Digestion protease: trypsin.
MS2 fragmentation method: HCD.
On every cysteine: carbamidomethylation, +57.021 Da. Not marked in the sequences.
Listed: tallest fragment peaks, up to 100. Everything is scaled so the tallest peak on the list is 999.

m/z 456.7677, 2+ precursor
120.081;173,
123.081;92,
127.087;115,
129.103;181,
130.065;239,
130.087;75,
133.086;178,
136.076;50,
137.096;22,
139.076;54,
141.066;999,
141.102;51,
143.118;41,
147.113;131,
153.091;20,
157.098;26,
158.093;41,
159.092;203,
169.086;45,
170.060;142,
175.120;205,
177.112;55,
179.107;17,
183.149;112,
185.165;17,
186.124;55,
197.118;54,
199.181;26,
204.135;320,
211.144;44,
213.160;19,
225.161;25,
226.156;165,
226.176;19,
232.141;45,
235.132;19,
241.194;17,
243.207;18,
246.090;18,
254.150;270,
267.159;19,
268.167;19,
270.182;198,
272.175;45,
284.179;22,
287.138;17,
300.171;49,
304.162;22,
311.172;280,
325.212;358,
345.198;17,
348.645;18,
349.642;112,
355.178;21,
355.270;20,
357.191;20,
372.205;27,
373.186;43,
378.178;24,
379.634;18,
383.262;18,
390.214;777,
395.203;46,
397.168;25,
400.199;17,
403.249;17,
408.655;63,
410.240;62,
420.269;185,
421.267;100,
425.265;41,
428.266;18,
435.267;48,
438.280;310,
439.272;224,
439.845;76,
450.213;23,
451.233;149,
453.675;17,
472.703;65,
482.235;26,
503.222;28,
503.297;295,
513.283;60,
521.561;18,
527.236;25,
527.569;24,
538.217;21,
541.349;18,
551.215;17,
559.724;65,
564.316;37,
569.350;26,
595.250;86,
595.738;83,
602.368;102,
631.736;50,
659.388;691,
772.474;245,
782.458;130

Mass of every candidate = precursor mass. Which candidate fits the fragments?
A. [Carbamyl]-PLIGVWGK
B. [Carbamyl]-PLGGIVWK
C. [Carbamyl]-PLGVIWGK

C. Matched b and y ions by option: 7 for A, 7 for B and 11 for C.

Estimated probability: 99%
Assigned peaks:
m/z 129.103: y1-H2O
m/z 130.087: y1-NH3
m/z 141.066: b1
m/z 147.113: y1
m/z 157.098: int. GV
m/z 159.092: imm. W
m/z 185.165: int. VI-CO
m/z 186.124: y2-H2O
m/z 204.135: y2
m/z 213.160: int. VI
m/z 226.156: a2
m/z 254.150: b2
m/z 270.182: int. LGV
m/z 272.175: int. IW-CO
m/z 300.171: int. IW
m/z 311.172: b3
m/z 357.191: int. IWG
m/z 372.205: y3-H2O
m/z 373.186: y3-NH3
m/z 390.214: y3
m/z 410.240: b4
m/z 503.297: y4
m/z 602.368: y5
m/z 659.388: y6
m/z 772.474: y7